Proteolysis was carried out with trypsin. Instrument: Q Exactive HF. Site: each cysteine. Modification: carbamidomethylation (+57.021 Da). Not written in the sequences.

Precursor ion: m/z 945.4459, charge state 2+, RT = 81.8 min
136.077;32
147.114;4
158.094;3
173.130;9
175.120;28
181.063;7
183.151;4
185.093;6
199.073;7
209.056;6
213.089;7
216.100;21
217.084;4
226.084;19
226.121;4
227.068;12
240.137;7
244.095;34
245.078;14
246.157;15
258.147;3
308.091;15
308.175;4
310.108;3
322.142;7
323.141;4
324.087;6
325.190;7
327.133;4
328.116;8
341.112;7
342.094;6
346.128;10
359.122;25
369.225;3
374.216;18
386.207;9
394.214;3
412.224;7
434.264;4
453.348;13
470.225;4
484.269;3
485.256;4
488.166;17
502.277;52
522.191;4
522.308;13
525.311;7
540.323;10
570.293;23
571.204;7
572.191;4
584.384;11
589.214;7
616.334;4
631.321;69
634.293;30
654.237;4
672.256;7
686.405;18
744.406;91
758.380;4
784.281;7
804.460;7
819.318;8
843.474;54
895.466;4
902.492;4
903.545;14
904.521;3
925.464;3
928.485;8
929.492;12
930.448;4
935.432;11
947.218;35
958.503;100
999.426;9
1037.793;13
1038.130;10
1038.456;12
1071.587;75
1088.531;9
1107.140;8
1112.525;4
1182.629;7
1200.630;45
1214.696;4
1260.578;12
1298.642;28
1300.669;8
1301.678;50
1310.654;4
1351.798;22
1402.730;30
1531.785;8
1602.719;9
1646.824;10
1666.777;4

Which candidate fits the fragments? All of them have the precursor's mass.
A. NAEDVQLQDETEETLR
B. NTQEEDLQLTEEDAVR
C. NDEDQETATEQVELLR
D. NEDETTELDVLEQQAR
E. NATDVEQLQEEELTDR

D.

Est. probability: 0.99
Ions assigned: 158.094: y1-17; 175.120: y1; 216.100: a2; 217.084: int(ED-28); 226.084: b2-18; 227.068: b2-17; 244.095: b2; 245.078: int(ED); 246.157: y2; 328.116: int(DET-18); 341.112: b3-18; 342.094: b3-17; 346.128: int(DET); 359.122: b3; 374.216: y3; 484.269: y4-18; 488.166: b4; 502.277: y4; 571.204: b5-18; 572.191: b5-17; 589.214: b5; 631.321: y5; 672.256: b6-18; 744.406: y6; 843.474: y7; 958.503: y8; 1071.587: y9; 1182.629: y10-18; 1200.630: y10; 1301.678: y11; 1402.730: y12; 1531.785: y13